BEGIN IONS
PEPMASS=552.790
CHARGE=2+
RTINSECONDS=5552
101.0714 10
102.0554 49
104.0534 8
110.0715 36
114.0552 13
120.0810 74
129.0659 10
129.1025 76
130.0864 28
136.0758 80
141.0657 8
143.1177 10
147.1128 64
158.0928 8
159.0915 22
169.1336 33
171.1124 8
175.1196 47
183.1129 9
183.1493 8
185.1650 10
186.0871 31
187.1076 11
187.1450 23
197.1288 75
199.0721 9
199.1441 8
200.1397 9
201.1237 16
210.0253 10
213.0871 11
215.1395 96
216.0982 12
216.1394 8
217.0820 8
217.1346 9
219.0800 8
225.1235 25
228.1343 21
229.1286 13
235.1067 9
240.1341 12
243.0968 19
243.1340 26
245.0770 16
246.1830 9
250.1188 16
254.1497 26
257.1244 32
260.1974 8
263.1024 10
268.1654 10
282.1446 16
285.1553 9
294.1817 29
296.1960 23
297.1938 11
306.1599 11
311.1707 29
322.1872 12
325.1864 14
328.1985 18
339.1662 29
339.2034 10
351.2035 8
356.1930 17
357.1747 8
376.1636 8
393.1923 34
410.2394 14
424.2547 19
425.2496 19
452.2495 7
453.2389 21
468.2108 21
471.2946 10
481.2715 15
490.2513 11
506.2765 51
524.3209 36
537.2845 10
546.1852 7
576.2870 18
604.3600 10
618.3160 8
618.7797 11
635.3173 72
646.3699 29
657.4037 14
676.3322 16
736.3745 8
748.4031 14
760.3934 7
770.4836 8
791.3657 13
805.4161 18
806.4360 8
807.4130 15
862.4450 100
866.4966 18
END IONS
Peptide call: ELGGLEISMR (99%)
Molecular formula: C46H81N13O16S; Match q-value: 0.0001; Observed mass: 1103.565 Da; Order not fixed by the main ion series: E1-L2
Peak annotations:
102.06 a1
104.05 imm(M)
158.09 y1-NH3
175.12 y1
215.14 a2
225.12 b2-H2O
228.13 int LGG
243.13 b2
282.14 b3-H2O
306.16 y2
339.17 b4-H2O
357.17 b4
376.16 y3-NH3
393.19 y3
452.25 b5-H2O
506.28 y4
635.32 y5
748.40 y6
862.45 y8

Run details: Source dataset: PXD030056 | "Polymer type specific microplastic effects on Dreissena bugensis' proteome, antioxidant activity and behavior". Species: Dreissena rostriformis bugensis. Recorded for this sample: material: digestive gland. The sample was digested using trypsin. The data come from Q Exactive HF-X.